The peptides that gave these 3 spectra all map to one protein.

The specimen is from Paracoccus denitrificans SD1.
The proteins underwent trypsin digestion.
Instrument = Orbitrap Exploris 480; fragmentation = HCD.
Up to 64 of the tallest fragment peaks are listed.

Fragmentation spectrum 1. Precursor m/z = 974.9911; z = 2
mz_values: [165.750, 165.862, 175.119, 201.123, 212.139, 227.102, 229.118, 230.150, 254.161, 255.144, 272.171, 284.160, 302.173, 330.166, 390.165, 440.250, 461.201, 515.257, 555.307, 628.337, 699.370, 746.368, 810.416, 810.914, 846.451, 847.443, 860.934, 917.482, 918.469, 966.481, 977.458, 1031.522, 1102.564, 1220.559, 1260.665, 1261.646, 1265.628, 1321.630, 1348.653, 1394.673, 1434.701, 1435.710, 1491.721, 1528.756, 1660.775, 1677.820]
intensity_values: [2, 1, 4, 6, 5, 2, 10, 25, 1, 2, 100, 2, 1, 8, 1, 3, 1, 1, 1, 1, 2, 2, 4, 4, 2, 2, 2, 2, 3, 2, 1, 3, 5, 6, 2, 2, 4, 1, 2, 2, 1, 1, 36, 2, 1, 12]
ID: DLTKPEYANAFALAGDPR (99%)
Peak identities: 175.119 [y1] | 201.123 [a2] | 212.139 [internal TK-H2O] | 227.102 [internal PE] | 229.118 [b2] | 230.150 [internal TK] | 254.161 [y2-H2O] | 255.144 [y2-NH3] | 272.171 [y2] | 302.173 [a3] | 330.166 [b3] | 390.165 [internal PEY] | 440.250 [b4-H2O] | 461.201 [internal PEYA] | 515.257 [y5] | 555.307 [b5] | 628.337 [y6] | 699.370 [y7] | 746.368 [y14^2] | 810.416 [y15^2] | 810.914 [y15^2 iso1] | 846.451 [y8] | 860.934 [y16^2] | 917.482 [y9] | 918.469 [b8] | 966.481 [precursor-NH3^2] | 1031.522 [y10] | 1102.564 [y11] | 1265.628 [y12] | 1321.630 [b12] | 1394.673 [y13] | 1434.701 [b13] | 1435.710 [b13 iso1] | 1491.721 [y14] | 1660.775 [b16-NH3] | 1677.820 [b16]

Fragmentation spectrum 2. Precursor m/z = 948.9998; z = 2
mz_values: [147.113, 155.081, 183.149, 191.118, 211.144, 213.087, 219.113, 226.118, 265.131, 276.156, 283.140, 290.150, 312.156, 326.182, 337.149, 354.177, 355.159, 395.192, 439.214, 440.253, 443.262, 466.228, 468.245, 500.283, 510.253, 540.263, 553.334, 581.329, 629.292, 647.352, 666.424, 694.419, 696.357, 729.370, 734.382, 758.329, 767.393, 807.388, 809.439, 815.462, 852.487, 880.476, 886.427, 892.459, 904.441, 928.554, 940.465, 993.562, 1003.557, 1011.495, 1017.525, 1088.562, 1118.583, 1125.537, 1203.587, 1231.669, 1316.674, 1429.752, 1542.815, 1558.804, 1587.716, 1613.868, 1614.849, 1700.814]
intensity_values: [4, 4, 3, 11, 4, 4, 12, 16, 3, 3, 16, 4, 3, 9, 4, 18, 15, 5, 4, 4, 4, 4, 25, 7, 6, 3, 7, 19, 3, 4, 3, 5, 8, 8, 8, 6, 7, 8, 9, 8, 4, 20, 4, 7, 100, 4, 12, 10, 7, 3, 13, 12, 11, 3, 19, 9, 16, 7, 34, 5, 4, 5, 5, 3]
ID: IPQELLDALPPAEAYEK (99%)
Peak identities: 147.113 [y1] | 183.149 [a2] | 211.144 [b2] | 226.118 [internal PQ] | 276.156 [y2] | 337.149 [internal PQE-H2O] | 355.159 [internal PQE] | 395.192 [internal PPAE] | 439.214 [y3] | 440.253 [a4] | 466.228 [internal PPAEA] | 468.245 [b4] | 510.253 [y4] | 553.334 [a5] | 581.329 [b5] | 629.292 [internal PPAEAY] | 694.419 [b6] | 696.357 [internal PQELLD] | 807.388 [y7] | 809.439 [b7] | 852.487 [a8] | 880.476 [b8] | 886.427 [y8-H2O] | 892.459 [y16^2] | 904.441 [y8] | 993.562 [b9] | 1017.525 [y9] | 1088.562 [y10] | 1203.587 [y11] | 1316.674 [y12] | 1429.752 [y13] | 1558.804 [y14]
Likely co-fragmented peptide: GPQAPDVIDVGLSFGPQAK [z=2] - 155.081 [b2] | 283.140 [b3] | 354.177 [b4] | 443.262 [y4] | 500.283 [y5] | 647.352 [y6] | 734.382 [y7] | 1003.557 [y10] | 1118.583 [y11] | 1231.669 [y12] | 1542.815 [y15]

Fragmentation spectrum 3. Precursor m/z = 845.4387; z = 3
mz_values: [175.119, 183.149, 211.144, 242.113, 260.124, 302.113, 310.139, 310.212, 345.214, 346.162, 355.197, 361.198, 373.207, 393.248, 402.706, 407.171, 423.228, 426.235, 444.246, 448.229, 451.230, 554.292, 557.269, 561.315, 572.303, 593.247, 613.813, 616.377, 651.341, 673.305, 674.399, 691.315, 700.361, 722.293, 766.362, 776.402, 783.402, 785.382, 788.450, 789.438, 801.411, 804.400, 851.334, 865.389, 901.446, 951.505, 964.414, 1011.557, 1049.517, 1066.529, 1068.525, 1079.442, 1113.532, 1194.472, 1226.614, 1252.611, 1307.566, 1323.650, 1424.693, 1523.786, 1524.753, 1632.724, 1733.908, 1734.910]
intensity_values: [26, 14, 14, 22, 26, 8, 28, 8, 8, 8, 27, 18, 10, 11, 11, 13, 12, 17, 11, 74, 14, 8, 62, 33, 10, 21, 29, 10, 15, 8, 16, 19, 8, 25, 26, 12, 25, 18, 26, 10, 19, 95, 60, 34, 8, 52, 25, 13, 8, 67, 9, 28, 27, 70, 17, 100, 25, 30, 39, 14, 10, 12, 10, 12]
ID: SATIAQGATPIVTAWDYNLLSWR (99%)
Peak identities: 175.119 [y1] | 183.149 [internal PI-CO] | 211.144 [internal PI] | 242.113 [b3-H2O] | 260.124 [b3] | 302.113 [internal WD] | 310.212 [internal PIV] | 345.214 [a4] | 355.197 [b4-H2O] | 361.198 [y2] | 373.207 [b4] | 426.235 [b5-H2O] | 444.246 [b5] | 448.229 [y3] | 554.292 [b6-H2O] | 561.315 [y4] | 572.303 [b6] | 674.399 [y5] | 700.361 [b8] | 783.402 [b9-H2O] | 788.450 [y6] | 801.411 [b9] | 951.505 [y7] | 1011.557 [b11] | 1049.517 [y8-NH3] | 1066.529 [y8] | 1252.611 [y9] | 1323.650 [y10] | 1424.693 [y11] | 1733.908 [y14] | 1734.910 [y14 iso1]

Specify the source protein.
Extracellular solute-binding protein, family 1 (Pden_0829, A1B097).

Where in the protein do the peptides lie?
DLTKPEYANAFALAGDPR (163-180), SATIAQGATPIVTAWDYNLLSWR (228-250), IPQELLDALPPAEAYEK (322-338).

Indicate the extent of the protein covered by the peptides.
Covered residues: 58/368 (16%).